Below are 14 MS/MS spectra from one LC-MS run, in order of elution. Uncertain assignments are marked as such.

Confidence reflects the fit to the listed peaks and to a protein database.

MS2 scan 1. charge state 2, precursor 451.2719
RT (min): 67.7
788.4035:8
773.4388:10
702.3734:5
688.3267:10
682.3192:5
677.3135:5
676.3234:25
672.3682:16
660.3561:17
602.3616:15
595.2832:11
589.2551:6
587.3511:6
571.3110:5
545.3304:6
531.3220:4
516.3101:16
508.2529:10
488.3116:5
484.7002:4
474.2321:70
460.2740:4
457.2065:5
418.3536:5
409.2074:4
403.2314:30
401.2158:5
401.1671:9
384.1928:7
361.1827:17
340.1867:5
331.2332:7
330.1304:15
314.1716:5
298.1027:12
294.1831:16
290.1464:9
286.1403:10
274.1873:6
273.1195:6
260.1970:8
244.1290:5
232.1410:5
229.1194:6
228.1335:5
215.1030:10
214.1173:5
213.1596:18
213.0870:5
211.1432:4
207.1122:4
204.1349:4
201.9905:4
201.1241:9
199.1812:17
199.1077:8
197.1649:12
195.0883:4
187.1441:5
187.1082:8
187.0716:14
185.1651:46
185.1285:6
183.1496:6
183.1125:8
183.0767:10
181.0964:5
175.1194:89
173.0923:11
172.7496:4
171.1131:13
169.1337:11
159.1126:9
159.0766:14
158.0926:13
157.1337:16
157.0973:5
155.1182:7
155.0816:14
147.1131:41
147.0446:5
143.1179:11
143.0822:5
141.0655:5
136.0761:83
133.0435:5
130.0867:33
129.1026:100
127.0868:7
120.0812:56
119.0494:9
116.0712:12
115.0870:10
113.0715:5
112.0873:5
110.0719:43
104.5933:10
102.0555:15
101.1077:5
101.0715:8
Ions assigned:
101.1077 → a1
129.1026 → y1-H2O
130.0867 → y1-NH3
147.1131 → y1
260.1970 → y2
331.2332 → y3
340.1867 → b3-NH3
545.3304 → y5
571.3110 → b5
660.3561 → y6
773.4388 → y7
Proposed sequence: KIDVDALK
Assignment confidence: very likely, 90%
Other candidates: none
Modified residues: none
Calculated mass: 900.5280 Da
Protein: Amino-acid acetyltransferase (argA, A0ABR4RHQ3)
Protein's organism: Bordetella bronchiseptica

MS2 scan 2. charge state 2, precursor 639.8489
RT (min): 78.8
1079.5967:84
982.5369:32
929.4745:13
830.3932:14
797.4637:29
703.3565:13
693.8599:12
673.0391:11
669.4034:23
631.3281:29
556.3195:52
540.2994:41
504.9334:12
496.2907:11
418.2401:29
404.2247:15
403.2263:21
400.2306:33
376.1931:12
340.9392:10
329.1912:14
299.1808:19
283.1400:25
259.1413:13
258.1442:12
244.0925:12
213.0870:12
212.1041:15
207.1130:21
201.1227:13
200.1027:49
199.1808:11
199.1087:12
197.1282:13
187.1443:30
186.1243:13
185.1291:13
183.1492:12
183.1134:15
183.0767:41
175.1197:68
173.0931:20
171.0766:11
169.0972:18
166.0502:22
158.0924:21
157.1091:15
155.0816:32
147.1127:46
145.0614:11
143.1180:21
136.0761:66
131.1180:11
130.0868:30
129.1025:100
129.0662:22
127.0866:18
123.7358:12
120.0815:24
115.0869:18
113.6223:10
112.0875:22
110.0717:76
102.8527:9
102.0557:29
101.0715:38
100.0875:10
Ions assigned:
101.0715 → imm. Q
112.0875 → imm. R-NH3
157.1091 → y1-H2O
158.0924 → y1-NH3
175.1197 → y1
183.0767 → b2-NH3
200.1027 → b2
283.1400 → int(QPG)
329.1912 → y3
400.2306 → y4
540.2994 → y11^2
556.3195 → y6
631.3281 → precursor-NH3^2
669.4034 → y7
797.4637 → y8
982.5369 → y10
1079.5967 → y11
Proposed sequence: AQPGQQLGVAGPR
Assignment confidence: near certain, 99%
Other candidates: none
Modified residues: none
Calculated mass: 1277.6840 Da
Protein: Siderophore-interacting protein (L490_2643, A0ABR4RDH1)
Protein's organism: Bordetella bronchiseptica

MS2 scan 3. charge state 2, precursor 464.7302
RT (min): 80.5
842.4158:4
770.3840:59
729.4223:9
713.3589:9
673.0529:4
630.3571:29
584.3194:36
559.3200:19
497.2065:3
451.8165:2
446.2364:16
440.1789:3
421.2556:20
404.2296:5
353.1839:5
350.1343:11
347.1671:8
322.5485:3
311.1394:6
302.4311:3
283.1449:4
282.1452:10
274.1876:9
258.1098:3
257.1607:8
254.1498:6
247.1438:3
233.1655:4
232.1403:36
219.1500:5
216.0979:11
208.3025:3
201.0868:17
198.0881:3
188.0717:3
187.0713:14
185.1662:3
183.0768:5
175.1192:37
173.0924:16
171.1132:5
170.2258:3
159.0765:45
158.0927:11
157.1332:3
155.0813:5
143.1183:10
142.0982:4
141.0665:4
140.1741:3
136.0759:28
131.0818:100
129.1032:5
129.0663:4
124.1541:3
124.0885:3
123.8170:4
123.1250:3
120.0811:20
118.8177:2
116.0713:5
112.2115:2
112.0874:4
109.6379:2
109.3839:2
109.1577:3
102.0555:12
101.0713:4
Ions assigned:
101.0713 → int(AG-CO)
102.0555 → imm. E
112.0874 → imm. R-NH3
120.0811 → imm. F
129.0663 → int(AG)
131.0818 → a2
136.0759 → imm. Y
141.0665 → b2-H2O
158.0927 → y1-NH3
159.0765 → b2
175.1192 → y1
187.0713 → int(GE)
198.0881 → b3-H2O
216.0979 → b3
219.1500 → int(FV-CO)
247.1438 → int(FV)
257.1607 → y2-NH3
258.1098 → int(AGE)
274.1876 → y2
283.1449 → int(YF-CO)
311.1394 → int(YF)
350.1343 → int(GEY)
404.2296 → y3-NH3
421.2556 → y3
440.1789 → int(EYF)
497.2065 → int(GEYF)
584.3194 → y4
713.3589 → y5
770.3840 → y6
Proposed sequence: SAGEYFVR
Assignment confidence: near certain, 99%
Other candidates: none
Modified residues: none
Calculated mass: 927.4450 Da
Protein: NlpB/DapX lipoprotein domain protein (L490_1485, A0ABR4RCK1)
Protein's organism: Bordetella bronchiseptica

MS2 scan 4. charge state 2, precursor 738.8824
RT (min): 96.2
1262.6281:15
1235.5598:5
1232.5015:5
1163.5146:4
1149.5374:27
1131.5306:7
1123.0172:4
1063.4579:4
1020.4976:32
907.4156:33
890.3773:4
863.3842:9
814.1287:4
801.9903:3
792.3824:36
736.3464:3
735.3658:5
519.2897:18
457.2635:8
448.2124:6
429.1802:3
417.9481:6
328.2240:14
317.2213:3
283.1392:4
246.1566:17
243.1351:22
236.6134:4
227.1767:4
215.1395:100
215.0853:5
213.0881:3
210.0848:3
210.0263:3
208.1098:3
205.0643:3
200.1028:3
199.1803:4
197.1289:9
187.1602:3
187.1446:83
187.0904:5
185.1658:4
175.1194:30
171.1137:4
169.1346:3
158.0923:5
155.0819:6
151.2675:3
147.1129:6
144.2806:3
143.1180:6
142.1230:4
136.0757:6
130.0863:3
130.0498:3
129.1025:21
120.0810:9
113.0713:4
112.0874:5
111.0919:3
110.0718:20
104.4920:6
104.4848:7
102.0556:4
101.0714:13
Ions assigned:
102.0556 → imm. E
112.0874 → imm. R-NH3
158.0923 → y1-NH3
175.1194 → y1
187.1446 → a2
197.1289 → b2-H2O
199.1803 → int(LI-CO)
215.1395 → b2
227.1767 → int(LI)
243.1351 → int(IE)
328.2240 → b3
457.2635 → b4
519.2897 → y4
735.3658 → y6
792.3824 → y7
907.4156 → y8
1020.4976 → y9
1131.5306 → y10-H2O
1149.5374 → y10
1262.6281 → y11
Proposed sequence: TLIELDGTDSKER
Assignment confidence: near certain, 99%
Other candidates: none
Modified residues: none
Calculated mass: 1475.7468 Da
Protein: Enolase (eno, Q7WD75)
Protein's organism: Bordetella bronchiseptica

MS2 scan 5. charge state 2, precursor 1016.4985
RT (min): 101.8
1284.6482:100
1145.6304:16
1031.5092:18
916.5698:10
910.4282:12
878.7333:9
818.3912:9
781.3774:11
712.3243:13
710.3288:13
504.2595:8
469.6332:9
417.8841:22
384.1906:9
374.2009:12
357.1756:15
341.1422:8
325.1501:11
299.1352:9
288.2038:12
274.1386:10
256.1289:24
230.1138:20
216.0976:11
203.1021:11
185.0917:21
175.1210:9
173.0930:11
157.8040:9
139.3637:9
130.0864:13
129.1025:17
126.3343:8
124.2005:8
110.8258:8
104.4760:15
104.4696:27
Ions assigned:
129.1025 → y1-H2O
130.0864 → y1-NH3
173.0930 → int(TA)
185.0917 → b2-H2O
203.1021 → b2
216.0976 → int(QS)
230.1138 → int(TQ)
256.1289 → b3-H2O
274.1386 → b3
357.1756 → b4-H2O
504.2595 → y4
818.3912 → y7
1031.5092 → y9
1284.6482 → y12
Proposed sequence: TTATQSSAPGVNVDQAEVEK
Assignment confidence: very likely, 90%
Other candidates: none
Modified residues: none
Calculated mass: 2030.9756 Da
Protein: Ubiquinone biosynthesis O-methyltransferase (ubiG, Q7WGT9)
Protein's organism: Bordetella bronchiseptica

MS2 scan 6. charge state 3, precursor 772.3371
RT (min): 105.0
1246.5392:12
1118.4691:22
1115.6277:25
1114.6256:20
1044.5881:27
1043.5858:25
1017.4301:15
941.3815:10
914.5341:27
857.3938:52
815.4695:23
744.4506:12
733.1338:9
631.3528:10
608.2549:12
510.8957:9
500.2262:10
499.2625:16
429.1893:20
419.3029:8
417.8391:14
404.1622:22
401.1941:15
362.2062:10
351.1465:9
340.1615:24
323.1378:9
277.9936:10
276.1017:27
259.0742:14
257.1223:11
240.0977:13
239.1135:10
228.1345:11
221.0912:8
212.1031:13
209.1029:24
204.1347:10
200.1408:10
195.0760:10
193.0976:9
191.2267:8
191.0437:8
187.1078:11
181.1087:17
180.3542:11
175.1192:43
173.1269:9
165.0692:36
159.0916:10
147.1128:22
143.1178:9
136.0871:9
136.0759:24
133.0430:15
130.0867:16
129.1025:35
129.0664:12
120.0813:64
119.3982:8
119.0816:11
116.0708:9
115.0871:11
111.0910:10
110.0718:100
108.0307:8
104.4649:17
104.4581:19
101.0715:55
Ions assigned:
101.0715 → imm. Q
110.0718 → imm. H
120.0813 → imm. F
129.1025 → y1-H2O
130.0867 → y1-NH3
133.0430 → imm. C(cam)
147.1128 → y1
187.1078 → y2-NH3
204.1347 → y2
212.1031 → b2-CH4SO
259.0742 → b2-NH3
276.1017 → b2
340.1615 → b3-CH4SO
362.2062 → y4
404.1622 → b3
499.2625 → y5
608.2549 → b5
857.3938 → y8
1017.4301 → y9
1118.4691 → y10
1246.5392 → y11
Proposed sequence: M[+15.9949]QQGFFSVQQTC[+57.0215]PTC[+57.0215]HGTGK
Assignment confidence: near certain, 99%
Other candidates: none
Modified residues: oxidation on M1, carbamidomethylation on C12 and carbamidomethylation on C15
Calculated mass: 2313.9929 Da
Protein: Chaperone protein DnaJ (dnaJ, Q7WGI5)
Protein's organism: Bordetella bronchiseptica
Likely co-fragmented peptide: GYAHAEVALSAGIQR (2+), giving y1 175.1192, b2 221.0912, b4 429.1893, b5 500.2262, y6 631.3528, y8 815.4695, y10 1043.5858, y11 1114.6256

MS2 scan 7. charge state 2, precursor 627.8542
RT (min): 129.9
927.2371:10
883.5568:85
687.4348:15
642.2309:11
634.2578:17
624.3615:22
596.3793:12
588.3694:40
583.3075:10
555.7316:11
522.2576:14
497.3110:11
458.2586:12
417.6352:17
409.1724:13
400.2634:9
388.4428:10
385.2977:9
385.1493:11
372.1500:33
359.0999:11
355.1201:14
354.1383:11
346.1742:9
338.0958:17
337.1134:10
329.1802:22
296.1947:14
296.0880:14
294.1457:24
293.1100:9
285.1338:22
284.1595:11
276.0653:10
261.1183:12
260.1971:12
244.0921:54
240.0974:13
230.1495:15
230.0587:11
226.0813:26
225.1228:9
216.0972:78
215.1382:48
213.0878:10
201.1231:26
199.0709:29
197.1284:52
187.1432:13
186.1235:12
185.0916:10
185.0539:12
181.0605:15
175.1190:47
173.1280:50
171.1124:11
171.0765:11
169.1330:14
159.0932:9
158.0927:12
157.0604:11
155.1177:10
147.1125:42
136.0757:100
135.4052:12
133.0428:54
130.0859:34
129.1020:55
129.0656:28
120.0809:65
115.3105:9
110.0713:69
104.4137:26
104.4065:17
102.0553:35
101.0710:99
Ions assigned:
101.0710 → imm. Q
102.0553 → imm. E
129.1020 → y1-H2O
130.0859 → y1-NH3
147.1125 → y1
216.0972 → a2
226.0813 → b2-H2O
244.0921 → b2
260.1971 → y2
296.1947 → int(PVV)
329.1802 → int(SQL)
354.1383 → b3-H2O
355.1201 → b3-NH3
372.1500 → b3
497.3110 → y9-H2O^2
588.3694 → y5
687.4348 → y6
883.5568 → y8
Proposed sequence: NEQPVVSQLIK
Assignment confidence: near certain, 99%
Other candidates: none
Modified residues: none
Calculated mass: 1253.6980 Da
Protein: Tripartite tricarboxylate transporter family receptor (L490_1700, A0ABR4RDL8)
Protein's organism: Bordetella bronchiseptica

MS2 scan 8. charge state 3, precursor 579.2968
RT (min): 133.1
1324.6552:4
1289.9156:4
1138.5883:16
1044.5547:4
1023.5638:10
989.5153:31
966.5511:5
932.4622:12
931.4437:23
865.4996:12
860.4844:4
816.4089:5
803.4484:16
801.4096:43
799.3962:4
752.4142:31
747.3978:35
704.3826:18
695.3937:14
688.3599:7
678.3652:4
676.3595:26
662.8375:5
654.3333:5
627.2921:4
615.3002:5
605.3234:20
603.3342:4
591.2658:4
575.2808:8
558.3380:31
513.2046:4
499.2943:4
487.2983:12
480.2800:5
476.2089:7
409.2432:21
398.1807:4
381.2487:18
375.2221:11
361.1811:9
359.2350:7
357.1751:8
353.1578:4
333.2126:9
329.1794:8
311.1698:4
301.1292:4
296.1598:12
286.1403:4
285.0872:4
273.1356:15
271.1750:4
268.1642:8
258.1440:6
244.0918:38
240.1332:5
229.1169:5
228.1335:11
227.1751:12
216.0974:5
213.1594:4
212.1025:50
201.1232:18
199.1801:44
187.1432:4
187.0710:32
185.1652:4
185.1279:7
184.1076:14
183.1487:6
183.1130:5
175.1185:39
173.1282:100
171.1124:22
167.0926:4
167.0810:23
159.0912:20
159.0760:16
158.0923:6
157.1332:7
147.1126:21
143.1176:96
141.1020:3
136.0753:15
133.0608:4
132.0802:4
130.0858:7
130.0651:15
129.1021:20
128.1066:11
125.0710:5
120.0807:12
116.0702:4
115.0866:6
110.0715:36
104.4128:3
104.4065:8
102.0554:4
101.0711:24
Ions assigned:
101.0711 → imm. Q
110.0715 → imm. H
158.0923 → y1-NH3
159.0912 → imm. W
173.1282 → a2
175.1185 → y1
183.1130 → b2-H2O
201.1232 → b2
271.1750 → y2-NH3
311.1698 → int(VPN)
329.1794 → int(GTLG)
359.2350 → y3
398.1807 → int(PNW)
487.2983 → y4
513.2046 → int(PNWD)
558.3380 → y5
654.3333 → y12-NH3^2
662.8375 → y12^2
678.3652 → y6-NH3
695.3937 → y6
752.4142 → y7
865.4996 → y8
966.5511 → y9
1023.5638 → y10
1138.5883 → y11
1324.6552 → y12
Proposed sequence: TVPNWDGTLGHAQAIR
Assignment confidence: very likely, 90%
Other candidates: none
Modified residues: none
Calculated mass: 1734.8802 Da
Protein: Glutathione hydrolase proenzyme (ggt_1, A0ABR4RG73)
Protein's organism: Bordetella bronchiseptica

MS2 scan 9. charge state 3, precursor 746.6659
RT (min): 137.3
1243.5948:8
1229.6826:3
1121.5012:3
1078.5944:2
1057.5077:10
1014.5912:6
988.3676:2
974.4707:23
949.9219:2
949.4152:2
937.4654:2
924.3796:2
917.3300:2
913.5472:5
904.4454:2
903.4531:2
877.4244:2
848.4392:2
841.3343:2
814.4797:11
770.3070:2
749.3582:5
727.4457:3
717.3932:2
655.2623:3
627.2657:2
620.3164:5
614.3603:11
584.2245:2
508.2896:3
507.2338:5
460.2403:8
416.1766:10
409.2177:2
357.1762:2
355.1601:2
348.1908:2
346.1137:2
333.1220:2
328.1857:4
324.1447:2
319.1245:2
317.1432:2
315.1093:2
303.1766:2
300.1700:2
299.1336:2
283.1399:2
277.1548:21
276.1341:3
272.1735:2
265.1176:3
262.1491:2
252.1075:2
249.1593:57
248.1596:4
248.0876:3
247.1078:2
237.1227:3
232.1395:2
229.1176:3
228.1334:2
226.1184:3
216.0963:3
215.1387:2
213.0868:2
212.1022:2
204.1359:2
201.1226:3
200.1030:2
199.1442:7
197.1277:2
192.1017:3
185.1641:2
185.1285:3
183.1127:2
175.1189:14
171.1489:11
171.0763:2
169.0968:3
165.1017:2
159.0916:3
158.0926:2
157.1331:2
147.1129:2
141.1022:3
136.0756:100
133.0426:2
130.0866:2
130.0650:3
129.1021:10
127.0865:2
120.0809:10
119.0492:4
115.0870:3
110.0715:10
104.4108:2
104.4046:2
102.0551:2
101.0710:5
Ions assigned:
101.0710 → imm. Q
102.0551 → imm. E
110.0715 → imm. H
133.0426 → imm. C(cam)
136.0756 → imm. Y
157.1331 → int(LA-CO)
158.0926 → y1-NH3
159.0916 → imm. W
175.1189 → y1
185.1285 → int(LA)
226.1184 → int(PQ)
228.1334 → int(IN)
249.1593 → a2
252.1075 → int(NH)
262.1491 → y2
277.1548 → b2
315.1093 → int(ATC[+57.0215]-H2O)
324.1447 → int(HW)
333.1220 → int(ATC[+57.0215])
348.1908 → b3
355.1601 → int(PQE)
357.1762 → int(EIN)
507.2338 → y4
620.3164 → y5
749.3582 → y6
877.4244 → y7
974.4707 → y8
1057.5077 → y9-CH4SO
1121.5012 → y9
Proposed sequence: YLATC[+57.0215]ANHWM[+15.9949]PQEINMSR
Assignment confidence: near certain, 99%
Other candidates: none
Modified residues: carbamidomethylation on C5 and oxidation on M10
Calculated mass: 2236.9816 Da
Protein: Ribonucleoside-diphosphate reductase subunit beta (L490_4200, A0ABR4RJ56)
Protein's organism: Bordetella bronchiseptica
Likely co-fragmented peptide: YTSQTVSLPTIQR (2+), giving b2 265.1176, y2 303.1766, y5 614.3603, y6 727.4457, y7 814.4797, y8 913.5472, y9 1014.5912, y11 1229.6826

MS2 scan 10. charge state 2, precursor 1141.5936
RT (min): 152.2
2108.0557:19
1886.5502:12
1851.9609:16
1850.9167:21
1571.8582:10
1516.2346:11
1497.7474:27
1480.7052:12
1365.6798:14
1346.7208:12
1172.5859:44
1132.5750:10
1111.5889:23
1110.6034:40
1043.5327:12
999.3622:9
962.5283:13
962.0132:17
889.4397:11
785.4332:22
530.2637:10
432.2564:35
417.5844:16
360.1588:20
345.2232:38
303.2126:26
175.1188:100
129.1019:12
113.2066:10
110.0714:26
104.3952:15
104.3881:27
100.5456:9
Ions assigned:
175.1188 → y1
303.2126 → y2
360.1588 → b3
432.2564 → y3
530.2637 → y4-NH3
785.4332 → b7
962.0132 → y18^2
1043.5327 → y10
1110.6034 → b10
1132.5750 → precursor-H2O^2
1172.5859 → y11
1480.7052 → y14-NH3
1497.7474 → y14
1850.9167 → b18
2108.0557 → b20
Proposed sequence: IMDVLGRPIDEAGPIASDEKR
Assignment confidence: very likely, 90%
Other candidates: none
Modified residues: none
Calculated mass: 2281.1736 Da
Protein: ATP synthase subunit beta (atpD, Q7WEM9)
Protein's organism: Bordetella bronchiseptica

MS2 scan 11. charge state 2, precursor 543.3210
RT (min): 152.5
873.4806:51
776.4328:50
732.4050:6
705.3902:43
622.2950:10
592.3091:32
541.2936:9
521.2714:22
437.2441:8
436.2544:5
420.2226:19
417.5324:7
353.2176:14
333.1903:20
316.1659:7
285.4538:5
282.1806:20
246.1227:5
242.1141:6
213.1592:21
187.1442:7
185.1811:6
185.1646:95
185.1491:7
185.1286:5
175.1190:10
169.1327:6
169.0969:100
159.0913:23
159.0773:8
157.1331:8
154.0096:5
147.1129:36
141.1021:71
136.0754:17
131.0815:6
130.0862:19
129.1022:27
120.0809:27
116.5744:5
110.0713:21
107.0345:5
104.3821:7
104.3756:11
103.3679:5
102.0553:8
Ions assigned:
129.1022 → y1-H2O
130.0862 → y1-NH3
141.1021 → int(PA-CO)
147.1129 → y1
157.1331 → int(AL-CO)
159.0913 → imm. W
169.0969 → int(PA)
185.1286 → int(AL)
185.1646 → a2
213.1592 → b2
282.1806 → int(PAL)
316.1659 → y2-NH3
333.1903 → y2
353.2176 → int(PALA)
420.2226 → y3
437.2441 → y8^2
521.2714 → y4
541.2936 → int(PALATS)
592.3091 → y5
705.3902 → y6
776.4328 → y7
873.4806 → y8
Proposed sequence: LVPALATSWK
Assignment confidence: near certain, 99%
Other candidates: none
Modified residues: none
Calculated mass: 1084.6281 Da
Protein: ABC transporter, substrate-binding protein, family 5 (L490_4417, A0ABR4RPY4)
Protein's organism: Bordetella bronchiseptica

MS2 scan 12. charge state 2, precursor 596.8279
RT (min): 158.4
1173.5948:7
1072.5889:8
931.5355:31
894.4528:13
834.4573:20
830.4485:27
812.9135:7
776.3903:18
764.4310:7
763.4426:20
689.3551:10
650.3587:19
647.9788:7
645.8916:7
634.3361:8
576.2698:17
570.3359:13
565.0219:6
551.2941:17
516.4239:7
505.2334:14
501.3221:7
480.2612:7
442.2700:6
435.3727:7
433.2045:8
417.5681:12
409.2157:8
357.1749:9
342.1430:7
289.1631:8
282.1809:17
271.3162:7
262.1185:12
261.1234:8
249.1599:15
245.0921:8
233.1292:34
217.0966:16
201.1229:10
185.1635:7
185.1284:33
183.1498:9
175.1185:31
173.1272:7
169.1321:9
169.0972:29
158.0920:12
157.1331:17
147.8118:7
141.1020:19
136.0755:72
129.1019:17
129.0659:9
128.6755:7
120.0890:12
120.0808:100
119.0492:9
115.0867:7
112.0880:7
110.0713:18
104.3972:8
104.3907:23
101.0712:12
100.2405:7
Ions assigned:
112.0880 → imm. R-NH3
120.0808 → imm. F
136.0755 → imm. Y
158.0920 → y1-NH3
175.1185 → y1
245.0921 → b2-NH3
262.1185 → b2
282.1809 → int(PAL)
342.1430 → b3-NH3
409.2157 → y3
480.2612 → y4
551.2941 → y5
650.3587 → y6
763.4426 → y7
931.5355 → y9
Proposed sequence: FNPALVAAYAR
Assignment confidence: near certain, 99%
Other candidates: none
Modified residues: none
Calculated mass: 1191.6400 Da
Protein: Heme biosynthesis-associated TPR protein (hemY, A0ABR4RCV2)
Protein's organism: Bordetella bronchiseptica

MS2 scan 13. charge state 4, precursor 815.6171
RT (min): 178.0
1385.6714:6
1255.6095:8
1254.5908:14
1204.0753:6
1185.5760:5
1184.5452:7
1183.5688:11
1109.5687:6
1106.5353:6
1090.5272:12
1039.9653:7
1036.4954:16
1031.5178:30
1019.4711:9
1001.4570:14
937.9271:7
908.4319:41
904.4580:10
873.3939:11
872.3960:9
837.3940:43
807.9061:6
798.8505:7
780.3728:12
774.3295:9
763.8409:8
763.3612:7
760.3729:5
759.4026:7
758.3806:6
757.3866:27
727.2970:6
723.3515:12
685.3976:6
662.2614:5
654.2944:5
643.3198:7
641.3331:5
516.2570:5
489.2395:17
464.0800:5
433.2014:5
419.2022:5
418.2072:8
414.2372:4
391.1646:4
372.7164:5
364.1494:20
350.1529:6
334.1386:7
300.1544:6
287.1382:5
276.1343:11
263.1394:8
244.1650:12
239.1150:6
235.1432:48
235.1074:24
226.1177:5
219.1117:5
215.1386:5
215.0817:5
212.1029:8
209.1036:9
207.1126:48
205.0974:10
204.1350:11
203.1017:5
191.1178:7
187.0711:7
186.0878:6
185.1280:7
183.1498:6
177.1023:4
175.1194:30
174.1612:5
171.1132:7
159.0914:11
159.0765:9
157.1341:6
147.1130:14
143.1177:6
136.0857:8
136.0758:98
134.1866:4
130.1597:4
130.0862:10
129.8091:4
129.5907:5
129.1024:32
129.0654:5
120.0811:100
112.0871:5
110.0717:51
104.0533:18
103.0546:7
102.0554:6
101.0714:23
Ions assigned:
101.0714 → imm. Q
102.0554 → imm. E
104.0533 → imm. M
110.0717 → imm. H
112.0871 → imm. R-NH3
120.0811 → imm. F
129.0654 → int(AG)
143.1177 → int(AV-CO)
159.0765 → int(TG)
171.1132 → int(AV)
175.1194 → y1
186.0878 → int(GQ)
191.1178 → int(AF-CO)
203.1017 → int(TT)
207.1126 → a2
209.1036 → int(AH)
212.1029 → int(GGP)
219.1117 → int(AF)
235.1074 → b2
239.1150 → int(HT)
276.1343 → int(FQ)
350.1529 → int(AFM)
364.1494 → b3
418.2072 → y3
419.2022 → y8^2
489.2395 → y4
723.3515 → y6
763.3612 → b14^2
774.3295 → b7
780.3728 → y7
798.8505 → b15^2
837.3940 → y8
872.3960 → b16^2
873.3939 → b8
908.4319 → y9
937.9271 → b17^2
1001.4570 → b9
1019.4711 → y10-NH3
1036.4954 → y10
1183.5688 → y11
1254.5908 → y12
Proposed sequence: SFEMAHAVQHTTGQAFMMAFQAGGPHAQDR
Assignment confidence: near certain, 99%
Other candidates: none
Modified residues: none
Calculated mass: 3258.4546 Da
Protein: Phenylacetic acid degradation protein paaN (paaN, A0ABR4RAE5)
Protein's organism: Bordetella bronchiseptica

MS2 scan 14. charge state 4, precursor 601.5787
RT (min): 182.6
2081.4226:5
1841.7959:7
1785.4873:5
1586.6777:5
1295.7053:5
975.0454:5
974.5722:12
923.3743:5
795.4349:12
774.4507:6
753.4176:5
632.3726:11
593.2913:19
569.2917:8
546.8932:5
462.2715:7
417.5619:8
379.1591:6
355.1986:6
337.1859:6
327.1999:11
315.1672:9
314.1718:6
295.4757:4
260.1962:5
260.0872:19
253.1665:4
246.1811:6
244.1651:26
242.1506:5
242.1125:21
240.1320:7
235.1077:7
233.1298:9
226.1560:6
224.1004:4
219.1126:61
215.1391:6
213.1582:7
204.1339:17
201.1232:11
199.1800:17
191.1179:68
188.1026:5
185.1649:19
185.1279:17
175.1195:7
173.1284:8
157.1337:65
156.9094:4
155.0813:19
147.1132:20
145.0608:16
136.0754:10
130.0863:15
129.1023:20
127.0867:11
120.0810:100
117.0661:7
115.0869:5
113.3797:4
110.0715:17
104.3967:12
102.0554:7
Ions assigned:
102.0554 → imm. E
120.0810 → imm. F
129.1023 → y1-H2O
130.0863 → y1-NH3
136.0754 → imm. Y
147.1132 → y1
191.1179 → a2
204.1339 → y2
219.1126 → b2
224.1004 → int(PGS-H2O)
242.1125 → int(PGS)
315.1672 → y3-H2O
355.1986 → int(LPGS)
569.2917 → y10^2
593.2913 → y5
Proposed sequence: AFLPGSLVDLRPVKDTTPYEGK
Assignment confidence: toss-up, 60%
Other candidates: something else, toss-up, 40%
Likely co-fragmented peptide: SGDFYGIAFPK (2+), giving b2 145.0608, y2 244.1651, b3 260.0872, y4 462.2715, y6 632.3726, y7 795.4349

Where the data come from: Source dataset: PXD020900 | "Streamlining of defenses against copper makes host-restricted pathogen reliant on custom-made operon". Taxonomy: Bordetella bronchiseptica. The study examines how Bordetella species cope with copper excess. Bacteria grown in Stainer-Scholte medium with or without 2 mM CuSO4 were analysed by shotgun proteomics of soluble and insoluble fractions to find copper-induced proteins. Recorded for this sample: material: cells; medium: Stainer-Scholte medium. The digesting enzyme was trypsin. Instrument used: Q Exactive.